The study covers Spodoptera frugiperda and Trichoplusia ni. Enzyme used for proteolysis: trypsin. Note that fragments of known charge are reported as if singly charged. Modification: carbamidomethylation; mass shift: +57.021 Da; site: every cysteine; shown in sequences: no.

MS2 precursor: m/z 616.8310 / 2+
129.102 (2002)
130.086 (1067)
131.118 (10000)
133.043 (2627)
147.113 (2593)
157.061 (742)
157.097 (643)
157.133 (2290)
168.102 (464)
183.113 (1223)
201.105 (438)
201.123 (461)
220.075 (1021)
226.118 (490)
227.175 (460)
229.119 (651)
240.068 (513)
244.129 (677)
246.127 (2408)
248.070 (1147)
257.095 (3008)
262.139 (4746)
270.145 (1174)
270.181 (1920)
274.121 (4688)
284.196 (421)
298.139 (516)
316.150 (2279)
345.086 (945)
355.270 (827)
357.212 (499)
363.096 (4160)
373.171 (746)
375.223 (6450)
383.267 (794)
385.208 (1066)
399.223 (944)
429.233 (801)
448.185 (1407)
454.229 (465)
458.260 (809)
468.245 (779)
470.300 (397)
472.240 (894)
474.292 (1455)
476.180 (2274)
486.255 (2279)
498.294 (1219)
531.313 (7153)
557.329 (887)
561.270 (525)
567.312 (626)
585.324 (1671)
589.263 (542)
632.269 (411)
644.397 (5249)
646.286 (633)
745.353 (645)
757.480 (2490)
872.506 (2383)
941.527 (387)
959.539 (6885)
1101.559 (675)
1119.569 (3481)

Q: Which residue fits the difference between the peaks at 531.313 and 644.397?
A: The spacing of 113.084 matches leucine or isoleucine (L/I), whose residue mass is 113.084.

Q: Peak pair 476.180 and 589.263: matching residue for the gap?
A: Delta = 113.083; match: leucine or isoleucine (L/I) (residue mass 113.084).

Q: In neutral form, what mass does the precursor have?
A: 1231.647 Da, found by subtracting 1.00728 from the m/z and multiplying the difference by 2.

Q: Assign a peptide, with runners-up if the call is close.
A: ICSDILGVLDK
Estimated confidence: very strong, 99%
Other possibilities: n/a

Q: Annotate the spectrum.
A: y1-H2O 129.102, y1-NH3 130.086, C(cam) immonium 133.043, y1 147.113, internal-GV 157.097, internal-DI-CO 201.123, internal-CS-CO 220.075, internal-IL 227.175, internal-DI 229.119, y2-H2O 244.129, a2 246.127, internal-CS 248.070, y2 262.139, internal-LGV 270.181, b2 274.121, internal-ILG 284.196, internal-SDI-H2O 298.139, internal-SDI 316.150, internal-CSD-H2O 345.086, y3-H2O 357.212, internal-CSD 363.096, y3 375.223, internal-ILGV 383.267, internal-GVLD 385.208, internal-DILG 399.223, internal-SDIL 429.233, a4 448.185, y4 474.292, b4 476.180, y5 531.313, a5 561.270, b5 589.263, y6 644.397, y7 757.480, y8 872.506, y9-H2O 941.527, y9 959.539, y10-H2O 1101.559, y10 1119.569

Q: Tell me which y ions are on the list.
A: y1, y2, y3, y4, y5, y6, y7, y8, y9 and y10.